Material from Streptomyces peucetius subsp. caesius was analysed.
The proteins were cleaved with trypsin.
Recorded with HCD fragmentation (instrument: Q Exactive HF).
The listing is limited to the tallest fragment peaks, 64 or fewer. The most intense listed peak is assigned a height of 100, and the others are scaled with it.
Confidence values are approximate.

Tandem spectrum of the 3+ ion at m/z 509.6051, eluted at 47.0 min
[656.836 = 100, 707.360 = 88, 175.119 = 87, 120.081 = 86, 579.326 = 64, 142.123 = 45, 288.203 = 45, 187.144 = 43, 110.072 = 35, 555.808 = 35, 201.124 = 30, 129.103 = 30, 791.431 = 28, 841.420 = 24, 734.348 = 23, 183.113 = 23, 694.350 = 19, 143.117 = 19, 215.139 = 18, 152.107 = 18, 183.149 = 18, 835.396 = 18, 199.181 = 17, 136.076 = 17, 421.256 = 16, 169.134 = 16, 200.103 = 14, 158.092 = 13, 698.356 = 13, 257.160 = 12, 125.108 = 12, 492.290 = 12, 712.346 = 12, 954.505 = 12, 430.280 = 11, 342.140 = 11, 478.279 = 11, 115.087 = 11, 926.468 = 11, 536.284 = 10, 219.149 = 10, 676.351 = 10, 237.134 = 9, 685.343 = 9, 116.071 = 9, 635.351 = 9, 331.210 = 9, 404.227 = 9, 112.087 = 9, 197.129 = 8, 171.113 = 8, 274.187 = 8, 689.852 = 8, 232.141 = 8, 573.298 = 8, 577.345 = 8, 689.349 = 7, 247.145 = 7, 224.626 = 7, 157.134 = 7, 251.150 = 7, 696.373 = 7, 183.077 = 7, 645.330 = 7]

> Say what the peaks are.
175.12 = y1, 274.19 = y2, 421.26 = y3, 492.29 = y4, 579.33 = y5, 694.35 = y6, 841.42 = y7, 954.51 = y8, 555.81 = y9²⁺, 656.84 = y11²⁺, 707.36 = y12²⁺, 215.14 = b2, 573.30 = b5, 158.09 = y1-NH3, 257.16 = y2-NH3, 404.23 = y3-NH3, 698.36 = y12-H2O²⁺, 197.13 = b2-H2O, 187.14 = a2, 219.15 = internal-FV-CO, 247.15 = internal-FV, 112.09 = Imm-R-NH3, 120.08 = Imm-F

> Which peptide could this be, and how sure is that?
LTSDRIFDSAFVR, probability 99%

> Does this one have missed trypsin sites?
The chain stayed uncut after R5, which makes 1.

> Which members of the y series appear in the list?
y1, y2, y3, y4, y5, y6, y7, y8, y9, y11 and y12.

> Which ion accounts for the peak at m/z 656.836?
The annotation at m/z 656.836 is y11²⁺, which stands for the last 11 residues (SDRIFDSAFVR), charge 2+.